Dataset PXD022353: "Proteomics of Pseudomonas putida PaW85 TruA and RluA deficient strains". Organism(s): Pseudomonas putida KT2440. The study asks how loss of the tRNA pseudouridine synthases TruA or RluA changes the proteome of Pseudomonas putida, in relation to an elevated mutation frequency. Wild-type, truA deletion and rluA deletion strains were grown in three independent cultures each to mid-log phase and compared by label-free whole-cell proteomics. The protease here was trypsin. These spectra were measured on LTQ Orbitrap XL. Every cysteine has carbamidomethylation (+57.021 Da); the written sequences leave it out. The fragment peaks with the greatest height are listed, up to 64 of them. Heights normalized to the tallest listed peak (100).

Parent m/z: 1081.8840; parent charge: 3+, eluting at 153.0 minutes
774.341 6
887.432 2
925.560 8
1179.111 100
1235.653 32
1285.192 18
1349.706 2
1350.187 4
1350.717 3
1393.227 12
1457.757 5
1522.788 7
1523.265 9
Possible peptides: {"AQMGASEVLPTGGTAFISVRDDDKPQVAGVAR": "60%", "something unlisted": "40%"}
Observed mass: 3242.630 Da
Ion assignments:
| m/z | ion |
|---|---|
| 925.560 | y9+ |
| 1179.111 | y23++ |
| 1235.653 | y24++ +L |
| 1285.192 | y25++ +V |
| 1349.706 | y26++ +E |
| 1393.227 | y27++ +S |
| 1522.788 | y30++ +MGA |
| 774.341 | b8+ |
| 887.432 | b9+ +L |